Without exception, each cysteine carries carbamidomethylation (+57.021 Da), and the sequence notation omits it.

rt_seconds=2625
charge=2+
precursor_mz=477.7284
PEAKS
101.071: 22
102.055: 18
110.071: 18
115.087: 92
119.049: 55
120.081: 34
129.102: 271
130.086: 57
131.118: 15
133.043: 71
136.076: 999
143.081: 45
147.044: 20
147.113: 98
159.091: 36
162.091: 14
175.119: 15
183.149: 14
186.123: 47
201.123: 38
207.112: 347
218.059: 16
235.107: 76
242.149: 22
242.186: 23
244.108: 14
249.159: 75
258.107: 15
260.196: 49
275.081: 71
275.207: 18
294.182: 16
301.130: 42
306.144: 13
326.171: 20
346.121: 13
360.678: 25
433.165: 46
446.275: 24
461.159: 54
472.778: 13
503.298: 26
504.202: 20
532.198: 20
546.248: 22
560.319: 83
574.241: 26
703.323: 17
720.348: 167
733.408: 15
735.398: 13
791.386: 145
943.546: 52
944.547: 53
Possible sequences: {"YACGGWLK": "65%", "YACGGWIK": "30%"}
The sequence fits with Ile and with Leu.
Measured neutral mass: 953.442 Da
Peak identities for the first candidate:
129.102 → y1-H2O
130.086 → y1-NH3
133.043 → imm C(cam)
136.076 → imm Y
147.113 → y1
159.091 → imm W
207.112 → a2
218.059 → int CG
235.107 → b2
242.186 → y2-H2O
244.108 → int GW
260.196 → y2
275.081 → int CGG
301.130 → int GGW
360.678 → y6 2+
446.275 → y3
461.159 → int CGGW
503.298 → y4
560.319 → y5
703.323 → y6-NH3
720.348 → y6
791.386 → y7

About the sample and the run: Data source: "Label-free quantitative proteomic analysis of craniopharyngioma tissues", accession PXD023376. Sample species: Homo sapiens. Conditions of this sample: material: tumor tissue; clinical group: papillary craniopharyngioma. The peptides come from proteins digested with trypsin. Peptides were fragmented with HCD and the spectra were recorded on Q Exactive Plus.